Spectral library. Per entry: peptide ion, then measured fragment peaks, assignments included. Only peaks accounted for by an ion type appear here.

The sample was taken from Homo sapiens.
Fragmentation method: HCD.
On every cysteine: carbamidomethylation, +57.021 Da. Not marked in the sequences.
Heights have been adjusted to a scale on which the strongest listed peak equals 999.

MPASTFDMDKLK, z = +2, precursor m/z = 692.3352
120.081 [35] (immonium F)
129.102 [294] (y1-H2O)
130.086 [56] (y1-NH3)
141.102 [190] (int PA-CO)
147.113 [173] (y1)
159.077 [20] (int AS)
169.097 [229] (int PA)
201.105 [208] (a2)
229.100 [225] (b2)
238.118 [45] (int PAS-H2O)
242.186 [27] (y2-H2O)
244.128 [49] (int DK)
256.129 [142] (int PAS)
260.196 [139] (y2)
282.126 [40] (b3-H2O)
300.137 [533] (b3)
359.175 [25] (a4)
369.159 [24] (b4-H2O)
370.279 [27] (y3-H2O)
387.169 [56] (b4)
388.291 [187] (y3)
470.204 [84] (b5-H2O)
490.250 [27] (y8-H2O^2)
503.323 [40] (y4)
542.767 [82] (y9^2)
578.285 [44] (y10^2)
617.809 [147] (y11-H2O^2)
619.272 [44] (b11^2)
626.815 [999] (y11^2)
634.359 [188] (y5)
683.330 [118] (precursor-H2O^2)
749.385 [220] (y6)
896.457 [287] (y7)
996.383 [54] (b9)
997.513 [311] (y8)
1084.537 [658] (y9)
1124.481 [50] (b10)
1137.550 [33] (y10-H2O)
1155.573 [472] (y10)
1252.617 [408] (y11)
P(correct): 0.99

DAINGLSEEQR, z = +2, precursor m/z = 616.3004
143.118 [23] (int GL-CO)
159.077 [256] (a2)
171.113 [56] (int GL)
172.072 [53] (int NG)
175.119 [135] (y1)
187.072 [361] (b2)
199.072 [58] (int SE-H2O)
217.082 [34] (int SE)
228.134 [118] (int IN)
240.135 [50] (int GLS-H2O)
258.145 [32] (int GLS)
272.160 [66] (a3)
282.146 [30] (b3-H2O)
285.156 [131] (int ING)
300.155 [192] (b3)
303.177 [216] (y2)
372.188 [193] (y6-H2O^2)
414.202 [18] (b4)
432.221 [94] (y3)
454.196 [62] (b5-NH3)
471.220 [103] (b5)
561.266 [163] (y4)
648.296 [826] (y5)
761.378 [157] (y6)
818.400 [662] (y7)
914.442 [67] (y8-H2O)
915.419 [219] (y8-NH3)
932.444 [999] (y8)
1028.511 [66] (y9-NH3)
1045.537 [72] (y9)
P(correct): 0.99

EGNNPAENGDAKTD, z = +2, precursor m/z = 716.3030
169.061 [233] (b2-H2O)
187.071 [125] (b2)
217.082 [133] (y2-H2O)
235.093 [379] (y2)
244.093 [237] (int GDA)
283.104 [541] (b3-H2O)
286.115 [79] (int GNN)
287.099 [78] (int NGD)
298.140 [312] (int PAE)
301.115 [335] (b3)
345.178 [91] (y3-H2O)
358.137 [151] (int NGDA)
363.188 [441] (y3)
387.164 [100] (a4)
397.147 [350] (b4-H2O)
398.130 [491] (b4-NH3)
412.184 [131] (int NPAE)
415.158 [207] (b4)
416.215 [154] (y4-H2O)
434.223 [384] (y4)
494.200 [172] (b5-H2O)
495.182 [229] (b5-NH3)
509.230 [174] (y10^2)
566.221 [286] (b6-NH3)
583.247 [83] (b6)
584.231 [518] (int PAENGD)
588.263 [82] (y6-H2O)
606.271 [264] (y6)
702.306 [79] (y7-H2O)
720.316 [429] (y7)
831.349 [148] (y8-H2O)
849.359 [335] (y8)
920.398 [282] (y9)
999.437 [234] (y10-H2O)
1017.449 [999] (y10)
P(correct): 0.99